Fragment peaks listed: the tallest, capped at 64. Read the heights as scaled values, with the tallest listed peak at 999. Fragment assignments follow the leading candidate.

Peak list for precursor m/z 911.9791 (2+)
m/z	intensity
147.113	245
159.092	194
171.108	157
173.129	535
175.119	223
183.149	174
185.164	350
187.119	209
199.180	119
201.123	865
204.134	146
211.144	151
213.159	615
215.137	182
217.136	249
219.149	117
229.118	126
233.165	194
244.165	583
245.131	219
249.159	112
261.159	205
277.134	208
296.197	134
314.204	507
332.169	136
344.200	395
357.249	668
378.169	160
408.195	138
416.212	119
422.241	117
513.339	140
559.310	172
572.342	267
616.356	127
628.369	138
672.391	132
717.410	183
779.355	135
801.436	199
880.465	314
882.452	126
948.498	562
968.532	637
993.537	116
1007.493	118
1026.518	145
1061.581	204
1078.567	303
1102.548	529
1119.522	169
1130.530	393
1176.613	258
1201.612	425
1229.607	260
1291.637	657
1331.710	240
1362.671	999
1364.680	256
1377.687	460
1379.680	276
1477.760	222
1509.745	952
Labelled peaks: 147.11 [y_1], 244.17 [y_2], 357.25 [y_3], 559.31 [y_5], 672.39 [y_6], 801.44 [y_7], 948.50 [y_8], 1061.58 [y_9], 1176.61 [y_10], 1291.64 [y_11], 1362.67 [y_12], 1509.75 [y_13], 201.12 [b_2], 314.20 [b_3], 296.20 [b_3-H2O], 173.13 [a_2], 183.15 [internal-IP-CO], 211.14 [internal-IP], 229.12 [internal-DL], 233.17 [internal-IF-CO], 261.16 [internal-IF]
Plausible peptides:
#1 SLIFADDLFELSDIPK (0.99)
PTMs: none; Monoisotopic mass: 1821.9400 Da; Mass error: +2.0 ppm; Bond coverage: 13 of 15; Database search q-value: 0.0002; Observed mass: 1821.944 Da; Residues whose order the peaks leave open: S1-L2, S12-D13

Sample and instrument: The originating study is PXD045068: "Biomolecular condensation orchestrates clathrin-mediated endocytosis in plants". In terms of species, the sample is from Arabidopsis thaliana. The study asks how the disordered TPLATE complex subunits AtEH1 and AtEH2 drive biomolecular condensation during clathrin-mediated endocytosis in plants. Proximity labelling with AtEH1 fused to TurboID in Arabidopsis cell suspension cultures identified proximal proteins, compared against a large set of TurboID experiments with unrelated baits. Experimental condition: strain: PSB-D; material: cell suspension culture. The proteins were cleaved with trypsin. Instrument for these spectra: Q Exactive.